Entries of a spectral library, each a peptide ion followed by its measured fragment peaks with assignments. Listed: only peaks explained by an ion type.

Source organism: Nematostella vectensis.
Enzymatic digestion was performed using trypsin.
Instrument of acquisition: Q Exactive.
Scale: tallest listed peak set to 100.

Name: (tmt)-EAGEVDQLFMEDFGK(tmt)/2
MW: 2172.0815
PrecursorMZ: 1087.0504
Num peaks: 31
101.071 3 Q immonium
120.081 10 F immonium
230.170 100 intact tag
244.092 6 internal-DQ
258.108 4 internal-AGE
331.217 19 a1
359.212 42 b1
376.275 31 y1
402.256 8 a2
430.249 30 b2
433.296 28 y2
487.271 15 b3
580.365 71 y3
588.319 12 a4
616.313 52 b4
687.389 5 a5
695.392 19 y4
715.382 16 b5
806.420 4 y5-H2O
824.435 14 y5
830.407 57 b6
930.473 7 a7
955.471 17 y6
958.466 26 b7
1043.557 3 a8
1071.550 18 b8
1102.539 23 y7
1215.625 11 y8
1218.616 10 b9
1343.680 13 y9
1593.724 10 b12
Probability: 0.99

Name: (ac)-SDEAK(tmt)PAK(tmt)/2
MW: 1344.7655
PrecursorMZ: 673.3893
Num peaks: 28
102.054 2 a1
227.065 4 b2-H2O
230.169 87 intact tag
245.076 7 b2
359.248 1 y1-NH3
374.118 7 b3
376.274 28 y1
429.301 3 y2-H2O
445.155 4 b4
447.311 5 y2
451.314 14 y4^2+
455.317 1 internal-K(tmt)P
486.832 28 y5^2+
526.356 2 y3-H2O
542.348 12 y6-H2O^2+
544.364 100 y3
551.354 63 y6^2+
558.344 6 internal-EAK(tmt)
608.866 11 y7^2+
664.383 15 precursor-H2O^2+
774.416 18 a5
784.403 2 b5-H2O
802.411 56 b5
899.468 3 b6
901.619 4 y4
942.511 3 a7
970.502 5 b7
972.659 2 y5
Probability: 0.99

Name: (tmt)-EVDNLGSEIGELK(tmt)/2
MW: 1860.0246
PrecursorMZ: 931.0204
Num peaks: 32
102.055 10 E immonium
230.170 100 intact tag
331.217 12 a1
359.212 39 b1
376.275 84 y1
430.284 6 a2
458.282 14 b2
489.359 55 y2
573.307 51 b3
618.404 5 y3
675.424 28 y4
687.349 21 b4
772.441 5 a5
788.506 15 y5
800.434 18 b5
857.458 12 b6
917.551 8 y6
944.488 12 b7
1004.575 6 y7
1043.599 4 y8-H2O
1045.536 5 a8
1055.519 5 b8-H2O
1061.604 26 y8
1073.526 23 b8
1174.689 7 y9
1186.607 9 b9
1243.635 5 b10
1288.727 21 y10
1372.677 12 b11
1403.753 9 y11
1485.763 8 b12
1502.816 10 y12
Probability: 0.99

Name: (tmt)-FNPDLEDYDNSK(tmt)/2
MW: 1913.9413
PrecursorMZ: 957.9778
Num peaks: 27
102.055 3 E immonium
120.080 6 F immonium
136.075 9 Y immonium
230.169 100 intact tag
349.241 13 a1
376.274 17 y1
377.237 32 b1
440.212 2 internal-NPDL
463.283 8 a2
463.307 7 y2
491.280 35 b2
577.348 28 y3
588.332 3 b3
675.346 2 y4-NH3
692.375 7 y4
703.357 23 b4
816.441 3 b5
855.436 12 y5
945.481 4 b6
970.462 6 y6
1060.509 9 b7
1099.501 4 y7
1212.580 7 y8
1327.613 3 y9
1338.588 3 b9
1407.643 4 y10-NH3
1424.670 8 y10
Probability: 0.99